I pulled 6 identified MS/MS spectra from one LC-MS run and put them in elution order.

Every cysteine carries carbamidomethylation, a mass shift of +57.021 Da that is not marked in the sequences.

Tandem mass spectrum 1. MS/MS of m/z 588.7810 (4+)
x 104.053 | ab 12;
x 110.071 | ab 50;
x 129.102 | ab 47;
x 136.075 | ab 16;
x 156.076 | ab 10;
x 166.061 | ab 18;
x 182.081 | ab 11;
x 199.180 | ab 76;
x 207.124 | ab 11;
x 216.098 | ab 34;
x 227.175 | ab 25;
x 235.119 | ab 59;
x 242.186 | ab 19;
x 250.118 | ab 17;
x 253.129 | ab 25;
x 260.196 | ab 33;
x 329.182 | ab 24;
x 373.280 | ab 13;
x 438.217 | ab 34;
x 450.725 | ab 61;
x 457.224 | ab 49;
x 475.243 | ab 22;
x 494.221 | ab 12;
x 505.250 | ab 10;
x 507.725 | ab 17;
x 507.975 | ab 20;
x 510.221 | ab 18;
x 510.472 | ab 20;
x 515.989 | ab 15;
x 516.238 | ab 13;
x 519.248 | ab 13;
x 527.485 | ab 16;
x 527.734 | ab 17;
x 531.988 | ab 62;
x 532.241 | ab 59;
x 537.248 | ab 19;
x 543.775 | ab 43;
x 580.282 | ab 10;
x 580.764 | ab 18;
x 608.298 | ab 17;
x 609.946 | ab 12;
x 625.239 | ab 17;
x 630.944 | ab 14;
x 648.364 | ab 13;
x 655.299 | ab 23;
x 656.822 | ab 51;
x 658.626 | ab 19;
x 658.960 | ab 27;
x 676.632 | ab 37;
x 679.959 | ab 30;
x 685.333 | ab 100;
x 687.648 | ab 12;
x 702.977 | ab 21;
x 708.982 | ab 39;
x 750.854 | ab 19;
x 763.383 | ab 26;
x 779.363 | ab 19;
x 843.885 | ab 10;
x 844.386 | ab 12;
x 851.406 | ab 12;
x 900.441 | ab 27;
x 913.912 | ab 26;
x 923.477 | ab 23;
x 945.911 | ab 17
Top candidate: LLPHGM(ox)EGMGPEHSSARPERF selected as M+1 - 99%
Interpreted peaks: 104.053: immonium M, 110.071: immonium H, 199.180: a2, 227.175: b2, 438.217: y11+++, 457.224: y12+++, 475.243: y8++, 507.725: y18++++, 507.975: y18++++ isotope, 531.988: y19++++, 532.241: y19++++ isotope, 543.775: y9++, 608.298: y10++, 625.239: int PHGM(ox)EG, 630.944: y17+++, 656.822: y11++, 676.632: y18+++, 685.333: y12++, 708.982: y19+++, 750.854: y13++, 779.363: y14++, 843.885: y15++, 844.386: y15++ isotope, 851.406: b8, 913.912: y17-CH4SO++, 945.911: y17++

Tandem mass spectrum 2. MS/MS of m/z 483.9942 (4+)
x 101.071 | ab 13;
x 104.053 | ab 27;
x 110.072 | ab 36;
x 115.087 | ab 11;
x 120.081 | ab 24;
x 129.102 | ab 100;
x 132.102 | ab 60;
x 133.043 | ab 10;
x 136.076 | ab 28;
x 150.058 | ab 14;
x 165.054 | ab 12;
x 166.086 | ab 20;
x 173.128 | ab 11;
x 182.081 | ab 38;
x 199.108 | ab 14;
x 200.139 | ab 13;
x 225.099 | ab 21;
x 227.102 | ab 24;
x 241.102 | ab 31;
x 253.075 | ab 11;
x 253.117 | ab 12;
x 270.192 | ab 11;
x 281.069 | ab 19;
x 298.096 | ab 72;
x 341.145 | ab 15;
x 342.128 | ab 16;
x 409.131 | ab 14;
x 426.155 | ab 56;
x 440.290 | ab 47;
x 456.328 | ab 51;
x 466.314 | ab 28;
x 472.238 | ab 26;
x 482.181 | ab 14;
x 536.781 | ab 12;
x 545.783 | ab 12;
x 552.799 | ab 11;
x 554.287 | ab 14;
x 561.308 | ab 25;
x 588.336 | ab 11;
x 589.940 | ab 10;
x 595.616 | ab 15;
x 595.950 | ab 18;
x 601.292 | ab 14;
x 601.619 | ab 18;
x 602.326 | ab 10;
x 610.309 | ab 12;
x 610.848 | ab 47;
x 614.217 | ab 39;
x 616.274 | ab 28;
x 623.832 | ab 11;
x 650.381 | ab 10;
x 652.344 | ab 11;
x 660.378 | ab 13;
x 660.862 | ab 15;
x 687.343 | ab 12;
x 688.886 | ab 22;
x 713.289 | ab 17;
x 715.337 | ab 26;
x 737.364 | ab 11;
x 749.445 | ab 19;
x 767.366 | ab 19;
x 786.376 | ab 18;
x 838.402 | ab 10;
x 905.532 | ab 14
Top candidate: CHQMGVVHRDLKPENL - 99%
Error: +1.0 ppm
Interpreted peaks: 101.071: immonium Q, 104.053: immonium M, 110.072: immonium H, 132.102: y1, 133.043: a1, 298.096: b2, 341.145: int PEN, 409.131: b3-NH3, 426.155: b3, 472.238: y4, 552.799: y9-NH3++, 561.308: y9++, 601.292: b15+++, 602.326: y10-NH3++, 610.848: y10++, 614.217: b5, 660.378: y11++, 688.886: y12++, 713.289: b6

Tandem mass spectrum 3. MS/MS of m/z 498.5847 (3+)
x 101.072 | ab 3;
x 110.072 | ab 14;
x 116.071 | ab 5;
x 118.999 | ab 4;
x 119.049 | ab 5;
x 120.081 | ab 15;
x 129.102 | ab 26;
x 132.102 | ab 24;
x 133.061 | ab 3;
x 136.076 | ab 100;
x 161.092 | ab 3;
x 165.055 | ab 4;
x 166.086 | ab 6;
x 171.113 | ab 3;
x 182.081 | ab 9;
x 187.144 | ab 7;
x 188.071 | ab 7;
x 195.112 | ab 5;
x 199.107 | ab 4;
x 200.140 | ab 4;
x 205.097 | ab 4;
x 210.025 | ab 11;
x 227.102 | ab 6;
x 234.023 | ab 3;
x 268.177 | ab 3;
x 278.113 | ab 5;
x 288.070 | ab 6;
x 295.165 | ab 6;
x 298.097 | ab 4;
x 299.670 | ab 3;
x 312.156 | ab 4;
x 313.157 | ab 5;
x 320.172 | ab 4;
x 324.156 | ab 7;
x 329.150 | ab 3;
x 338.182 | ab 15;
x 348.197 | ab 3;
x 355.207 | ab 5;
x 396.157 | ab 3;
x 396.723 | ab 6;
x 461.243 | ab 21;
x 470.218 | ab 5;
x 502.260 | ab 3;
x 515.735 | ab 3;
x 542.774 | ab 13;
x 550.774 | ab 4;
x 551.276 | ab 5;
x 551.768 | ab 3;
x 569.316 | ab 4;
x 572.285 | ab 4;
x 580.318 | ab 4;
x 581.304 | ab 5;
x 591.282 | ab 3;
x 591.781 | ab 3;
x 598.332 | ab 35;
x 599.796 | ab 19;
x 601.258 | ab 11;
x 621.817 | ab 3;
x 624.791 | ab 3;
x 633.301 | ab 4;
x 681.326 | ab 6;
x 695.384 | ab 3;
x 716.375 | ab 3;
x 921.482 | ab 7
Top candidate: KRPTDPPEYNYL selected as M+1 - 99%
Protein's organism: Homo sapiens
Interpreted peaks: 132.102: y1, 136.076: immonium Y, 171.113: int PT-CO, 195.112: int PP, 199.107: int PT, 227.102: int PE, 268.177: b2-NH3, 278.113: int YN, 295.165: y2, 299.670: b5++, 324.156: int PPE, 348.197: b6++, 355.207: int RPT, 396.723: b7++, 461.243: b8++, 542.774: b9++, 580.318: b5-H2O, 581.304: b5-NH3, 591.282: b10-NH3++, 591.781: b10-NH3++ isotope, 598.332: b5, 599.796: b10++, 601.258: int PPEYN, 681.326: b11++, 695.384: b6, 921.482: b8

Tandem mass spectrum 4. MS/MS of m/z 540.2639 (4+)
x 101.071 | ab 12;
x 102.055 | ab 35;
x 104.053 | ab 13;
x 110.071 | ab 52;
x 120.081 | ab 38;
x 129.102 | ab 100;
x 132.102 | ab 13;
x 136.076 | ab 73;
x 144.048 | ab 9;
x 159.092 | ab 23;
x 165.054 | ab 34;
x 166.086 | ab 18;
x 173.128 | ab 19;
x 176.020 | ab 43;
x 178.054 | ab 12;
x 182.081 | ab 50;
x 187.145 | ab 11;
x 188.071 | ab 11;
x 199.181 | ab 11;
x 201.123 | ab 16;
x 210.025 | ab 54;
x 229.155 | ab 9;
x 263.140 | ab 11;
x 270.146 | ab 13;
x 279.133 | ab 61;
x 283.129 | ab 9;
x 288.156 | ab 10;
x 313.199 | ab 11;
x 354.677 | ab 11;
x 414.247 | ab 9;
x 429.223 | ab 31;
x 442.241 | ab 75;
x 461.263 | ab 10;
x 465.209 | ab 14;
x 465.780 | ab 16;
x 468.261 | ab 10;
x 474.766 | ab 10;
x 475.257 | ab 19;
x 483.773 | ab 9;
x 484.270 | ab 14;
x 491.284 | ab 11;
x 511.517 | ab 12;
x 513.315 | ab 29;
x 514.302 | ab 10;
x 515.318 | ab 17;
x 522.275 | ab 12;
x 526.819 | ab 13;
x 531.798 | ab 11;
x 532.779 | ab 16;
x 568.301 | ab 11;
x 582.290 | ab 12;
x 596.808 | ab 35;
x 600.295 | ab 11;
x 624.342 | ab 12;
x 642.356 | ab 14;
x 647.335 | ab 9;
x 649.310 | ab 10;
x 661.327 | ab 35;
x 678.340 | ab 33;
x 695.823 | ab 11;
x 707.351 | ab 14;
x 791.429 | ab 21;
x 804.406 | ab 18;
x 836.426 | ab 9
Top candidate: RGVEVTVGHEQEEGGKWPY selected as M+1 - 99%
Protein's organism: Homo sapiens
Interpreted peaks: 101.071: immonium Q, 102.055: immonium E, 110.071: immonium H, 136.076: immonium Y, 159.092: immonium W, 182.081: y1, 279.133: y2, 313.199: b3, 414.247: a4, 429.223: int GGKW, 442.241: b4, 465.209: y3, 468.261: b9++, 532.779: b10++, 596.808: b11++, 624.342: b6-H2O, 642.356: b6, 661.327: b12++, 707.351: y6

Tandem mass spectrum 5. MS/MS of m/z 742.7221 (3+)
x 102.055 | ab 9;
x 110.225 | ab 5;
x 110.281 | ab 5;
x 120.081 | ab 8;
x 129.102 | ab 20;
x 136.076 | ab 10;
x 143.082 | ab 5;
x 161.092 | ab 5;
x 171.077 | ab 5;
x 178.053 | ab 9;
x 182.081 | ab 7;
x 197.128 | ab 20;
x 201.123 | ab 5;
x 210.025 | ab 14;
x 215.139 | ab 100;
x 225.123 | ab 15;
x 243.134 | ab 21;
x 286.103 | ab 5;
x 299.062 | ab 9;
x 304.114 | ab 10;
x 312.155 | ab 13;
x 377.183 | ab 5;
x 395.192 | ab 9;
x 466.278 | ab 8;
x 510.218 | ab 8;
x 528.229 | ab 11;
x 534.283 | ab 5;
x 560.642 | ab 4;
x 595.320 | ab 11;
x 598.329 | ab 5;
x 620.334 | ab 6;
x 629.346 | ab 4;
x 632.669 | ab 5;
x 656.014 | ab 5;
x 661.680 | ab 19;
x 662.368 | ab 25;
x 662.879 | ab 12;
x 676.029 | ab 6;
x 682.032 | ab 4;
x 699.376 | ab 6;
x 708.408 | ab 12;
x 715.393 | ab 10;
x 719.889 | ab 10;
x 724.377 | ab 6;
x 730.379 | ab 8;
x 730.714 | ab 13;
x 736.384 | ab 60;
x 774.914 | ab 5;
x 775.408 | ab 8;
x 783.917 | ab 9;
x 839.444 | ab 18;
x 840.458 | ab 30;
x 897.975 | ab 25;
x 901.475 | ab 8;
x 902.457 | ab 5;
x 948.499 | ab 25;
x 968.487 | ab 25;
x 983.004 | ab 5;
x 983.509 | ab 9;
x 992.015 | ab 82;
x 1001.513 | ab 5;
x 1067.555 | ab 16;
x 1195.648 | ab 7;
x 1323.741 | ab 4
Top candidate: ELSTDLQDKKVEMLERKY selected as M+1 - 99%
Protein's organism: Homo sapiens
Interpreted peaks: 102.055: a1, 136.076: immonium Y, 182.081: y1, 201.123: int LS, 215.139: a2, 225.123: b2-H2O, 243.134: b2, 286.103: int STD-H2O, 304.114: int STD, 312.155: b3-H2O, 466.278: y3, 528.229: b5-H2O, 534.283: y8++, 595.320: y4, 598.329: y9++, 620.334: b11-H2O++, 632.669: y15+++, 661.680: y16+++, 699.376: y17+++, 708.408: y5, 719.889: y11++, 736.384: precursor-H2O+++, 774.914: y12-H2O++, 775.408: y12-NH3++, 783.917: y12++, 839.444: y6, 840.458: y13++, 897.975: y14++, 948.499: y15++, 968.487: y7, 983.004: y16-H2O++, 983.509: y16-NH3++, 992.015: y16++, 1067.555: y8, 1195.648: y9, 1323.741: y10

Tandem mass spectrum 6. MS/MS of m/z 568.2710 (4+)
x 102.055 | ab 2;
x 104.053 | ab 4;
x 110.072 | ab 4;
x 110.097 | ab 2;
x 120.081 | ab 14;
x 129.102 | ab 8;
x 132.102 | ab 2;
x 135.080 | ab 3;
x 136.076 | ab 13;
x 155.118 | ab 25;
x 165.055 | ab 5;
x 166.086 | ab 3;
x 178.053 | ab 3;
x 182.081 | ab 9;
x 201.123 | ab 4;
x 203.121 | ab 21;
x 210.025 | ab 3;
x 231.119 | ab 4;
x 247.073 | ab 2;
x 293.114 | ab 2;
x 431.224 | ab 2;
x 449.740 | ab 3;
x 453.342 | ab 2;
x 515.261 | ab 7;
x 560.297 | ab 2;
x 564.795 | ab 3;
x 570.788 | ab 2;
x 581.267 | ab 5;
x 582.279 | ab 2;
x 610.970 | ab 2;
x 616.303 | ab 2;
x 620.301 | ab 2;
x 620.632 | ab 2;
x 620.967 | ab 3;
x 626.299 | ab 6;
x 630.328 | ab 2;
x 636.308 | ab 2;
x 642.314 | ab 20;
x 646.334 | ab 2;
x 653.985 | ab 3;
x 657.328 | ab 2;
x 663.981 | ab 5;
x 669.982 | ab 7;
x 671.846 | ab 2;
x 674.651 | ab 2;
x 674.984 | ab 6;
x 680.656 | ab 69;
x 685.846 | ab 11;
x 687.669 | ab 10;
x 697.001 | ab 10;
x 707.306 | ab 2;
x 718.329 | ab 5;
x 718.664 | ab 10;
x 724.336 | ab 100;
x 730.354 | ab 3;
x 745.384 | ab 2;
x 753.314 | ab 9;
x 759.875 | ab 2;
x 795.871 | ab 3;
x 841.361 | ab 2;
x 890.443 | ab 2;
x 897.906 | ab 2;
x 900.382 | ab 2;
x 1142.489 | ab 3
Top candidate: VMDILRERDQGGFGDRNEY - 99%
Error: +0.1 ppm | Protein's organism: Homo sapiens
Interpreted peaks: 102.055: immonium E, 104.053: immonium M, 120.081: immonium F, 136.076: immonium Y, 182.081: y1, 203.121: a2, 231.119: b2, 247.073: int MD, 293.114: y2-H2O, 564.795: b9++, 581.267: y4, 642.314: y16+++, 653.985: b17+++, 657.328: b11++, 680.656: y17+++, 685.846: b12++, 697.001: b18+++, 707.306: y12++, 724.336: y18+++, 753.314: y6, 841.361: y14-NH3++, 897.906: y15-NH3++, 900.382: y7, 1142.489: y10

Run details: The sample material stems from Homo sapiens. Conditions of this sample: material: prefrontal cortex, sarkosyl-insoluble filament extract; clinical group: FTLD-TDP type C; extract: sarkosyl-insoluble, chymotrypsin digest; fraction: 3. Proteins were subjected to digestion with chymotrypsin. The instrument in this experiment was Q Exactive Plus; ions were fragmented by HCD.